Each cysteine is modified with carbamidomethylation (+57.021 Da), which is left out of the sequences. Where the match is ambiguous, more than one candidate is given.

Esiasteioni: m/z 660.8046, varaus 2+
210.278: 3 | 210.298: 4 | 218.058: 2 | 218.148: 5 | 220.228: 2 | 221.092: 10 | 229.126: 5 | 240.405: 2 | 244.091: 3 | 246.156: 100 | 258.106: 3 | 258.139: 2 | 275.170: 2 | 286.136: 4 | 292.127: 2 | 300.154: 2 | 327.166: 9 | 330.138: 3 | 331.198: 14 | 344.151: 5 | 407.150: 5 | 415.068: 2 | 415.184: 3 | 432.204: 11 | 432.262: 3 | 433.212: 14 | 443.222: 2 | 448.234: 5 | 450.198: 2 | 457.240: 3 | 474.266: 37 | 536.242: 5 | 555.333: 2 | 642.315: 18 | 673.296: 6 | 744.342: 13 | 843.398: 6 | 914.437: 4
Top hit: YGADAVAHGCTAK - very strong, 99%
Formula: C55H85N17O19S
Share of listed intensity explained: 18%
Cleavages seen: 8 of 12
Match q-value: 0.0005
Observed mass: 1319.595 Da
Order not shown by the fragments: Y1-G2, G9-T11, A12-K13
Peaks accounted for: y2 = 218.148, y5 = 536.242, y6 = 673.296, y7 = 744.342, y8 = 843.398, y9 = 914.437, b2 = 221.092, b3 = 292.127, b4 = 407.150

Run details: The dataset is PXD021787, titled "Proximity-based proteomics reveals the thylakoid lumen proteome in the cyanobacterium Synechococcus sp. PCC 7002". The study covers Synechococcus sp. and Picosynechococcus sp. PCC 7002. Digest: trypsin. MS/MS acquired on Q Exactive HF-X. Fragment m/z values are singly charged equivalents where a charge could be assigned, and as recorded otherwise.